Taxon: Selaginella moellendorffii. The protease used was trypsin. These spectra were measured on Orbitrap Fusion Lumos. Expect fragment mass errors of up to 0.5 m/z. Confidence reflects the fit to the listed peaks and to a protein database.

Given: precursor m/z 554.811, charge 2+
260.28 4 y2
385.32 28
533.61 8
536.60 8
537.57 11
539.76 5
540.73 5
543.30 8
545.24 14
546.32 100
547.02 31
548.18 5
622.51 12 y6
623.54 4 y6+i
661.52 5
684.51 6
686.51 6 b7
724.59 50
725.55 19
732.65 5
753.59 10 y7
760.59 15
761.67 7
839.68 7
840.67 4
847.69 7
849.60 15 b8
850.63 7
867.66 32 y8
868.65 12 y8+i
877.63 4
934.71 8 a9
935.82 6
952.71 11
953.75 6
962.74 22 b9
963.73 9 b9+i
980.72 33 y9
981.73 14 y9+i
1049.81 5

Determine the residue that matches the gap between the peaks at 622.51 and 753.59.
It works out to 131.08, which fits methionine (M) (residue mass 131.04).

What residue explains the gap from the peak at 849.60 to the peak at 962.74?
A difference of 113.14 is observed; it matches leucine or isoleucine (L/I), residue mass 113.08.

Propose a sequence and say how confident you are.
1. KLNMGAAYLK	strong